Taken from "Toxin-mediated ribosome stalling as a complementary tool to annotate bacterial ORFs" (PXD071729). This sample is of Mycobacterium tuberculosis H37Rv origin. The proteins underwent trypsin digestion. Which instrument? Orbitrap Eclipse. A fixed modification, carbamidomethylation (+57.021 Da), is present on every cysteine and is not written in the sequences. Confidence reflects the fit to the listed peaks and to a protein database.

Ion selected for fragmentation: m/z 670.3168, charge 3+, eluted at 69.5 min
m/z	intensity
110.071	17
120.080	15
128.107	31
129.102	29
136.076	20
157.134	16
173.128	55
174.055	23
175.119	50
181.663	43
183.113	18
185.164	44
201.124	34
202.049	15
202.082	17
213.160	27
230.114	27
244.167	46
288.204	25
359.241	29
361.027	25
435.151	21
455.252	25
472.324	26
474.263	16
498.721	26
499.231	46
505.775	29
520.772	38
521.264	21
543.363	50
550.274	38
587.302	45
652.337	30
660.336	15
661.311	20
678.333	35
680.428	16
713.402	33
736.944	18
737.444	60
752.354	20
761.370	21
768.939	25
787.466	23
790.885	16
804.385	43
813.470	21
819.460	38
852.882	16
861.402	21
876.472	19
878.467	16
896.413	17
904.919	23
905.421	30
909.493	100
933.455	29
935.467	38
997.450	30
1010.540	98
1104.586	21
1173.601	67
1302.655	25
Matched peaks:
- 175.119: y1
- 288.204: y2
- 359.241: y3
- 472.324: y4
- 543.363: y5
- 680.428: y6
- 737.444: y7
- 909.493: y9
- 455.252: y9++
- 1010.540: y10
- 505.775: y10++
- 1173.601: y11
- 587.302: y11++
- 1302.655: y12
- 804.385: y14++
- 861.402: y15++
- 904.919: y16++
- 201.124: b2
- 752.354: y13-NH3++
- 852.882: y15-NH3++
- 896.413: y16-NH3++
- 183.113: b2-H2O
- 173.128: a2
- 202.082: internal-SN
- 435.151: internal-SW(diox)E
- 110.071: imm. H
- 136.076: imm. Y
- 905.421: y16++ iso1
Ranking:
  VTSNSW(diox)EYTGDGHALALR | 0.85
Matched intensity: 51%
Bonds covered: 14 of 17
Protein: Probable succinate dehydrogenase [iron-sulfur subunit] (Succinic dehydrogenase) (Rv0248c, O53670)
Taxon: Mycobacterium tuberculosis